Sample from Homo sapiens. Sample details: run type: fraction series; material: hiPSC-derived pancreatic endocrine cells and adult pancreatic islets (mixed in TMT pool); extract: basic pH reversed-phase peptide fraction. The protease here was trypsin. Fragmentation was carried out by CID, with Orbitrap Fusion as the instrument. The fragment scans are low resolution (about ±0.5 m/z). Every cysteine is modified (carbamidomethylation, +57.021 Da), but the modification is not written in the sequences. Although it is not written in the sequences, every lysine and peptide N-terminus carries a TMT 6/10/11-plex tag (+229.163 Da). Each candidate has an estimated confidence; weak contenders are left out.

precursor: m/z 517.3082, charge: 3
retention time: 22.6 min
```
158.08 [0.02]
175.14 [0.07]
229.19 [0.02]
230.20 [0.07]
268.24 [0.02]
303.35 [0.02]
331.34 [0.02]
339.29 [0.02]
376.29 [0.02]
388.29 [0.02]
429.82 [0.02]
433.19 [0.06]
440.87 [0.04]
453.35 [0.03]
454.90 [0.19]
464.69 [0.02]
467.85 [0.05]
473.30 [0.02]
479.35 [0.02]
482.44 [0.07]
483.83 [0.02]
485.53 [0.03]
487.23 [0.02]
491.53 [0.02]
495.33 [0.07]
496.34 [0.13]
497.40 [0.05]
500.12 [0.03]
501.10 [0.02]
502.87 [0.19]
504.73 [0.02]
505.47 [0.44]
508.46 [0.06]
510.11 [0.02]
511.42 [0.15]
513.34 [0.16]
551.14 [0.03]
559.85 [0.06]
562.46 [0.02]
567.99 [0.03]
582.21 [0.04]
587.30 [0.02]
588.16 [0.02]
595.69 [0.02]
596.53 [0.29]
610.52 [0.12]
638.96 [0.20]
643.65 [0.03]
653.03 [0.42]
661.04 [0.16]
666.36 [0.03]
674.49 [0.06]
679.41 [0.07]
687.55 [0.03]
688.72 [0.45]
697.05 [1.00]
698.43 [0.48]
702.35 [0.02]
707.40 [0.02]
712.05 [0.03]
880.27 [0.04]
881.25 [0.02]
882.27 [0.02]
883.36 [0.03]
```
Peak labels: 175.14 = y1, 229.19 = y2-NH3, 331.34 = b1, 454.90 = b4(2+), 496.34 = y5-NH3, 497.40 = y5-NH3 13C, 511.42 = p-H2O(3+), 513.34 = y5, 567.99 = b6(2+), 596.53 = b7(2+), 610.52 = y9(2+), 653.03 = b8(2+), 688.72 = b9(2+)
First choice: TGYKEPGIAR
Reliability: confident, 99%
Mods: only the fixed ones
Molecular formula: C64[13C]8H118N16[15N]2O19
Mass error: -0.1 ppm
Intensity explained: 35%
Protein: Slit homolog 1 protein (SLIT1, O75093)
Organism: Homo sapiens